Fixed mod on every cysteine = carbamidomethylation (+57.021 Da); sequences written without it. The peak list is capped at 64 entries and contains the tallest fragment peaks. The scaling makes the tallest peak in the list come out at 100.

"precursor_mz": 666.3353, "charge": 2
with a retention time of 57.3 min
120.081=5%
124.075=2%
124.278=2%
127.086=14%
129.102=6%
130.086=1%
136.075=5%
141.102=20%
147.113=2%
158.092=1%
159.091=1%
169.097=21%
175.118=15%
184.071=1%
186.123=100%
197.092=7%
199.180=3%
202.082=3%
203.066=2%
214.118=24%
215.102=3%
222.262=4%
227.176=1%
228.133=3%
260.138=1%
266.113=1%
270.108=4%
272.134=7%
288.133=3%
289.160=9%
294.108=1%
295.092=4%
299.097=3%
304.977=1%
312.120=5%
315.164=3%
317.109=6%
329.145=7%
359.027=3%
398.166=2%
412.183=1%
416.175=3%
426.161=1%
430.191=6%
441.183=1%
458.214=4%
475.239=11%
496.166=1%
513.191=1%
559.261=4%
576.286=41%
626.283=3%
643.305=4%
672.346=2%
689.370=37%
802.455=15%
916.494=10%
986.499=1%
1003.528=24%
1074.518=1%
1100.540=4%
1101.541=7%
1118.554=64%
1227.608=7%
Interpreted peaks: 175.118 y1 | 289.160 y2 | 475.239 y3 | 576.286 y4 | 689.370 y5 | 802.455 y6 | 916.494 y7 | 1003.528 y8 | 1118.554 y9 | 214.118 b2 | 329.145 b3 | 416.175 b4 | 643.305 b6 | 158.092 y1-NH3 | 272.134 y2-NH3 | 458.214 y3-NH3 | 559.261 y4-NH3 | 672.346 y5-NH3 | 986.499 y8-NH3 | 1100.540 y9-H2O | 197.092 b2-NH3 | 312.120 b3-NH3 | 398.166 b4-H2O | 513.191 b5-NH3 | 186.123 a2 | 184.071 int. SN-H2O | 199.180 int. LI-CO | 202.082 int. SN | 203.066 int. DS | 215.102 int. VD | 227.176 int. LI | 228.133 int. NL | 260.138 int. TW-CO | 288.133 int. TW | 299.097 int. DSN-H2O | 315.164 int. SNL | 317.109 int. DSN | 430.191 int. DSNL | 159.091 imm. W
Peptide candidates:
1) NVDSNLITWNR	near certain, 99%
Formula: C57H90N18O19 | Calculated monoisotopic mass: 1330.6630 Da | Error: -5.2 ppm | Intensity explained: 79% | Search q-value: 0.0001 | Protein: Pachytene checkpoint protein 2 homolog (Trip13, Q3UA06) | Protein positions: 163-173 | Residues whose order the peaks leave open: N1-V2

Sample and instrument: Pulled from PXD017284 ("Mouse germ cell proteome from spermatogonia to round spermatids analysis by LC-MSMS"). This sample is of Mus musculus origin. Recorded for this sample: material: male germ cells; fraction: fraction 3. Proteins were proteolysed with trypsin. Spectra from Q Exactive HF, fragmentation method HCD.